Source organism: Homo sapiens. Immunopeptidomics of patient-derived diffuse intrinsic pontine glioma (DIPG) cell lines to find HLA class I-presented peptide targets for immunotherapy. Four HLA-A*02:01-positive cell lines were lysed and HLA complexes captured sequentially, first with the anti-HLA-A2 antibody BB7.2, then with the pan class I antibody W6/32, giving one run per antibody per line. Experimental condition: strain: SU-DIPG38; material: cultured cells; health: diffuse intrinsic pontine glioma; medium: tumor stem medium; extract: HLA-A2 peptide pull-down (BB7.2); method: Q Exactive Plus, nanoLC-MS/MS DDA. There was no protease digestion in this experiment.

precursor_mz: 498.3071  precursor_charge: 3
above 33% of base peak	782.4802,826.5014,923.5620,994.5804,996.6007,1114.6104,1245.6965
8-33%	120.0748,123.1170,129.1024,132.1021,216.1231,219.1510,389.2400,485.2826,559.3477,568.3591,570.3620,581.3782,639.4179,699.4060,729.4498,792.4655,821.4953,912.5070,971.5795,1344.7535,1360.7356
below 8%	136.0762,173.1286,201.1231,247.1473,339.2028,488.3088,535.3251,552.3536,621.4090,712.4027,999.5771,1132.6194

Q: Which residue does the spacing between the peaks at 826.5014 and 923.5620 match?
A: Gap of 97.0606 observed, consistent with residue mass 97.0528 for proline (P).

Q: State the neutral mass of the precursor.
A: A neutral mass of 1491.899 Da follows from (m/z − 1.00728) × 3.

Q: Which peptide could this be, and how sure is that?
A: LKQSLPPGLAVKEL
Assignment confidence: 0.99

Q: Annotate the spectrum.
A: 132.1021 [y1] | 389.2400 [y3] | 488.3088 [y4] | 559.3477 [y5] | 729.4498 [y7] | 826.5014 [y8] | 923.5620 [y9] | 570.3620 [b5] | 821.4953 [b8] | 552.3536 [b5-H2O] | 339.2028 [int PGLA] | 535.3251 [int PPGLAV]